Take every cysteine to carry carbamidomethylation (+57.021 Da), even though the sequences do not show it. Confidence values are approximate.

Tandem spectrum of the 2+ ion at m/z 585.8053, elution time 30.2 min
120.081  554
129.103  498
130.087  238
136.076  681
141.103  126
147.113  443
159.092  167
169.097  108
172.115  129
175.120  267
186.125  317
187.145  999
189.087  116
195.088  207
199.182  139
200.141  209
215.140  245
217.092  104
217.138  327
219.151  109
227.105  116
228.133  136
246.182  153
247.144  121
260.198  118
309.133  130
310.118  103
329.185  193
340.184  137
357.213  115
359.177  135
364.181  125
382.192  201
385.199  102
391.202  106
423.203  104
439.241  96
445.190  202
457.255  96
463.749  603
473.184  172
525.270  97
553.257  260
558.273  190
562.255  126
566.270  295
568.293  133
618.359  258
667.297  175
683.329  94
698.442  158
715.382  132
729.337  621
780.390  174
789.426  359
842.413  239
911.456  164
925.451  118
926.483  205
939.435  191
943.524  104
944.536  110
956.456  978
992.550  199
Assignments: 147.113 [y1], 260.198 [y2], 618.359 [y5], 789.426 [y7], 926.483 [y8], 463.749 [y8(2+)], 382.192 [b3], 553.257 [b5], 129.103 [y1-H2O], 130.087 [y1-NH3], 357.213 [y3-NH3], 715.382 [y6-NH3], 364.181 [b3-H2O], 217.138 [a2], 309.133 [internal-HGN], 120.081 [imm. F]
Putative IDs:
1. MIHGNPFNLK (0.90)
Molecular formula: C53H83N15O13S; Theoretical neutral mass: 1169.6015 Da; Intensity explained: 31%; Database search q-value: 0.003; Order not shown by the fragments: M1-I2, G4-N5, P6-N8

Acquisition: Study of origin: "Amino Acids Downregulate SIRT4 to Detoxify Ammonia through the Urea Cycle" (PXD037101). The sample is from Mus musculus. The sample: material: liver; extract: carbamyl-lysine peptide immunoenrichment. The proteins were cleaved with trypsin. Spectra were recorded on Orbitrap Fusion Lumos using HCD fragmentation.